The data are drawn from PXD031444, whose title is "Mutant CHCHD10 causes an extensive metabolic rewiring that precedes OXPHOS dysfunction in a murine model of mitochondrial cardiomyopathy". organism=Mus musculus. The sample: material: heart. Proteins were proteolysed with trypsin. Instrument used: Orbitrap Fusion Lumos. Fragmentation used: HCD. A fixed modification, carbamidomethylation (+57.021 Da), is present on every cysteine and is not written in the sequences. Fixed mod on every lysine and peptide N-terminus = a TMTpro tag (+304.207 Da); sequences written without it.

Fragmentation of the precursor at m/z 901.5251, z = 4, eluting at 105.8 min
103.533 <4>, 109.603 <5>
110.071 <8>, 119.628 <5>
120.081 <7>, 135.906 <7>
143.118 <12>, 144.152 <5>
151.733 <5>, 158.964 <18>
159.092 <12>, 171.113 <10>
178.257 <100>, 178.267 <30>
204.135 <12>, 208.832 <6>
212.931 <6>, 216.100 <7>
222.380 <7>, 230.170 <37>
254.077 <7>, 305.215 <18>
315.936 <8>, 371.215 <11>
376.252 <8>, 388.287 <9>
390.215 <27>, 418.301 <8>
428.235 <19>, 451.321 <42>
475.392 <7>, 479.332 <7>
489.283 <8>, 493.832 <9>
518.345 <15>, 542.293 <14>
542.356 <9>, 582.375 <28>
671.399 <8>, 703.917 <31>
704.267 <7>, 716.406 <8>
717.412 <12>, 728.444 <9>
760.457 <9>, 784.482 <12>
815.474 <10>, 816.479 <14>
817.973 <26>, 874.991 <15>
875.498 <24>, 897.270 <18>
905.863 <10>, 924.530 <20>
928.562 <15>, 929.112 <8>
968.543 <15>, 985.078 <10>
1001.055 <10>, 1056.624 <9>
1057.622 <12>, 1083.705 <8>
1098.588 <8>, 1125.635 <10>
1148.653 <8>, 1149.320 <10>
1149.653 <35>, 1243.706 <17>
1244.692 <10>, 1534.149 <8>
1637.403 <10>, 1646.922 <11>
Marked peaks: y1 +K (451.321), y4 +AEK (1083.705), y4(2+) (542.356), y6(2+) +EE (671.399), y8(2+) +LL (784.482), y12(2+) (985.078), b1 +A (376.252), b4(2+) +NKL (518.345), b5(2+) +Q (582.375), b7(2+) +NE (703.917), b8(2+) +L (760.457), b9(2+) +D (817.973), b10(2+) +N (874.991), b11(2+) +V (924.530), parent-NH3(4+) (897.270), tag ion (305.215), b10(2+)+i (875.498)
Match: ANKLQNELDNVSTLLEEAEKK
Probability correct: 0.99
Molecular formula: C133[13C]28H272N32[15N]8O50 | Precursor error: +1.1 ppm | Cleavages seen: 12 of 20 | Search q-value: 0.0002 | Protein match: Myosin-10 (Myh10, Q61879) | Measured neutral mass: 3602.071 Da | Stretches of unproven order: N2-L4, N6-E7, S12-T13, A18-K20